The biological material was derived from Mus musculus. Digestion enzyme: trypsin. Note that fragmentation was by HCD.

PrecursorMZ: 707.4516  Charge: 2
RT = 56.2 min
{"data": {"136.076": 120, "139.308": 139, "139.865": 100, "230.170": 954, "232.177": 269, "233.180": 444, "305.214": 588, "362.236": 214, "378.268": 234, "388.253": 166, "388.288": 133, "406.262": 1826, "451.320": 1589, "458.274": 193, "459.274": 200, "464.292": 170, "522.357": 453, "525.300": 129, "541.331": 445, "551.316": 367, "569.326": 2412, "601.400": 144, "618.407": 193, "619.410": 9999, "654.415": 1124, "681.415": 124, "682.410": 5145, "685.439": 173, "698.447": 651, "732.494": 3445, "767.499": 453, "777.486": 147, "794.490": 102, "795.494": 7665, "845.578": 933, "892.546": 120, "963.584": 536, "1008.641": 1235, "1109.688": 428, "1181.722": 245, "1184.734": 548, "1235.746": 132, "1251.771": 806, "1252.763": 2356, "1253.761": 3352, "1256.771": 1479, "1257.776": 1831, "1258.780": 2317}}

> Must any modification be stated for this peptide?
Yes, this peptide carries a TMTpro tag on the N-terminus and a TMTpro tag on K7.

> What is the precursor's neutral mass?
The expression (m/z − 1.00728) × 2 evaluates to 1412.889 Da.

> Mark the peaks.
y(1) at 451.320, y(2) at 522.357, y(3) at 619.410, y(4) at 732.494, y(5) at 845.578, y(6) at 1008.641, b(1) at 406.262, b(2) at 569.326, b(3) at 682.410, b(4) at 795.494, b(5) at 892.546, b(6) at 963.584, y(3)-H2O at 601.400, b(2)-H2O at 551.316, b(4)-H2O at 777.486, a(1) at 378.268, a(2) at 541.331, a(3) at 654.415, a(4) at 767.499, parent-H2O++ at 698.447, Imm-Y at 136.076, intact tag at 305.214

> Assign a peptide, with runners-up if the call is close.
1) (+304.21)-TYILPAK(+304.21), 99%

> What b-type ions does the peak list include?
b1, b2, b3, b4, b5 and b6.

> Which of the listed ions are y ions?
y1, y2, y3, y4, y5 and y6.

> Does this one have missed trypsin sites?
Count: 0.

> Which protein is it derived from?
A-type potassium channel modulatory protein DPP6 (Dpp6, Q9Z218), residues 658 to 664.